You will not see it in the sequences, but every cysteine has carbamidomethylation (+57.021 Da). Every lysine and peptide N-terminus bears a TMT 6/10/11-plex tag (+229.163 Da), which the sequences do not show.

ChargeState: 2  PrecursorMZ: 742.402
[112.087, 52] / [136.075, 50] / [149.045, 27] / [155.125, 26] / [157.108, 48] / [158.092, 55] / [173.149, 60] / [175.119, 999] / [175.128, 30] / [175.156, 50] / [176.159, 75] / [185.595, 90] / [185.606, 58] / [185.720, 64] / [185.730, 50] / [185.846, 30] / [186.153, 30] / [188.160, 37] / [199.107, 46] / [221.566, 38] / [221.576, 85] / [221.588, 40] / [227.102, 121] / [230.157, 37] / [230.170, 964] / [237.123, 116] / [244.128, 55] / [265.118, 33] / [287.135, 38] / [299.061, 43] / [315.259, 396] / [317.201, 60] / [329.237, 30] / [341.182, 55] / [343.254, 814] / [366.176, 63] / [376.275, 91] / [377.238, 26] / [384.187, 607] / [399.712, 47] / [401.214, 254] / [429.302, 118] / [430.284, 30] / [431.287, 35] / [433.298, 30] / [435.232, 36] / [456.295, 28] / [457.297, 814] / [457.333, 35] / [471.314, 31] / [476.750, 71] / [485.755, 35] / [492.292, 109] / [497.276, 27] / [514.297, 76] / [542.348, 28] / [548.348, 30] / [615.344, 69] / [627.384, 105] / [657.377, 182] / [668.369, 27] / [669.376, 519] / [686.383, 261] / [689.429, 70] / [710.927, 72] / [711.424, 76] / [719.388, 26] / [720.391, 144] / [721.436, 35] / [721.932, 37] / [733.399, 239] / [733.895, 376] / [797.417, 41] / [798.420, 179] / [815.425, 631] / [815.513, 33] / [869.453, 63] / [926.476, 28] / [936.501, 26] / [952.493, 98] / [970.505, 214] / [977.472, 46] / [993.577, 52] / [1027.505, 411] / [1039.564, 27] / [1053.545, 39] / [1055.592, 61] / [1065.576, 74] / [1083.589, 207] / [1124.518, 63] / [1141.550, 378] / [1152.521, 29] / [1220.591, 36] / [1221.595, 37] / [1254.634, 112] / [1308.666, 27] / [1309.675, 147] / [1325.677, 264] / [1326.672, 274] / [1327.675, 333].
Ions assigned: {"175.119": "y1 +R", "401.214": "y3 +PE", "514.297": "y4 +L", "615.344": "y5 +T", "686.383": "y6 +A", "815.425": "y7 +E", "1027.505": "y9 +PD", "1141.550": "y10 +N", "343.254": "b1 +L", "457.297": "b2 +N", "669.376": "b4 +PD", "798.420": "b5 +E", "869.453": "b6 +A", "970.505": "b7 +T", "1083.589": "b8 +L", "1309.675": "b10 +PE", "157.108": "y1-18", "158.092": "y1-17", "287.135": "y2-17", "384.187": "y3-17", "497.276": "y4-17", "668.369": "y6-18", "797.417": "y7-18", "1124.518": "y10-17", "952.493": "b7-18", "1065.576": "b8-18", "315.259": "a1", "429.302": "a2", "1055.592": "a8", "733.399": "prec-18^2", "199.107": "int(PE-28)", "227.102": "int(PE)", "112.087": "imm R-17", "230.170": "tag ion", "733.895": "prec-18^2 isotope"}
Proposed peptide: LNPDEATLPER
Conf.: 0.99
Alternatives: -
Molecular formula: C61[13C]4H107N16[15N]O22; Matched intensity: 70%; Bond coverage: 8 of 10; Source protein: Transketolase (DQK91_07705, A0A6P1ZH18); Species: Oceanidesulfovibrio marinus; Precursor neutral mass: 1482.789 Da

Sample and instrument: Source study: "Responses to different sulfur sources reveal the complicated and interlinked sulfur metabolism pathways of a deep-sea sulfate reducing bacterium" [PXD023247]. Sampled organism(s): Oceanidesulfovibrio marinus. Experimental condition: run type: fraction series; strain: CS1; material: cells. Protease used: trypsin. Instrument: Q Exactive Plus, HCD.